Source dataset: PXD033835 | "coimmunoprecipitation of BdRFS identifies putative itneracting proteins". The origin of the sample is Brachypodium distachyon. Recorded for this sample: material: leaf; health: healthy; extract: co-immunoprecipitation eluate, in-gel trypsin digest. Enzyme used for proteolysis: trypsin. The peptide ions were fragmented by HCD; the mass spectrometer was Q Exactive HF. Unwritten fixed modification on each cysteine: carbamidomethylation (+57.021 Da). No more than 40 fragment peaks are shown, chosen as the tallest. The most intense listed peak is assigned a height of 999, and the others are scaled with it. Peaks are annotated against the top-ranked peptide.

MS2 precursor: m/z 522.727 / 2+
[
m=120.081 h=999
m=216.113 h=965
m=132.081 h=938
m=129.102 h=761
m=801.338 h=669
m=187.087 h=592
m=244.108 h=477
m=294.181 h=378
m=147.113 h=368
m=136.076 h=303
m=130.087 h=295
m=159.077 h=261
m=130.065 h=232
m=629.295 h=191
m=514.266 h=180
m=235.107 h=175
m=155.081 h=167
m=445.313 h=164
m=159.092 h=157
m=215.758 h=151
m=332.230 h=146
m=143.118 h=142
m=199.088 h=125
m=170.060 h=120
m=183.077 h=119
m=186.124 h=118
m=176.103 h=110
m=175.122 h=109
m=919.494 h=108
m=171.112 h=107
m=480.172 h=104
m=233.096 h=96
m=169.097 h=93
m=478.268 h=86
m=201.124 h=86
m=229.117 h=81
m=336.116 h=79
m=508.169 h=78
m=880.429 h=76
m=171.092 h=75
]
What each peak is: [(120.081, "Imm-F"), (216.113, "a2"), (129.102, "y1-H2O"), (801.338, "y7"), (244.108, "b2"), (294.181, "y2"), (147.113, "y1"), (136.076, "Imm-Y"), (130.087, "y1-NH3"), (629.295, "y5"), (514.266, "y4"), (159.092, "Imm-W"), (336.116, "internal DGY")]
Peptide call: GWGDDGYFK
Probability correct: 0.99
Mods: none
Monoisotopic mass: 1043.4349 Da
Bond coverage: 5 of 8
Precursor neutral mass: 1043.439 Da